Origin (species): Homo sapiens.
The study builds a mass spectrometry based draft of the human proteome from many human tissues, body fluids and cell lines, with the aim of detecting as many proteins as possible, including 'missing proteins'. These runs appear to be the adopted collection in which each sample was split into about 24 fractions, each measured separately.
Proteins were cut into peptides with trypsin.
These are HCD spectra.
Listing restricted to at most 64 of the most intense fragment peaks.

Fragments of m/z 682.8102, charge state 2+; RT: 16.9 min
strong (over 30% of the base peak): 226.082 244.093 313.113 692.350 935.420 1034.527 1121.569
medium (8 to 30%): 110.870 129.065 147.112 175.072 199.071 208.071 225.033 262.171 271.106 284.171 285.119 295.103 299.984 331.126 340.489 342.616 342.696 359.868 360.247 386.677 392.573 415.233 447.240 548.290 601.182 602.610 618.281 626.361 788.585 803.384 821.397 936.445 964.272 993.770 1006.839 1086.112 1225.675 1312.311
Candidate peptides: {"(ac)-NSSVNEGSTYHK": "near certain, 99%"}
Modifications: acetylation on the N-terminus | Theoretical neutral mass: 1363.6004 Da | Precursor mass error: +4.0 ppm | Measured neutral mass: 1363.606 Da
Identified fragments: {"129.065": "a1", "147.112": "y1", "175.072": "int(SS)", "226.082": "b2-H2O", "244.093": "b2", "284.171": "y2", "313.113": "b3-H2O", "331.126": "b3", "447.240": "y3", "548.290": "y4", "618.281": "y5-NH3", "692.350": "y6", "803.384": "y7-H2O", "935.420": "y8"}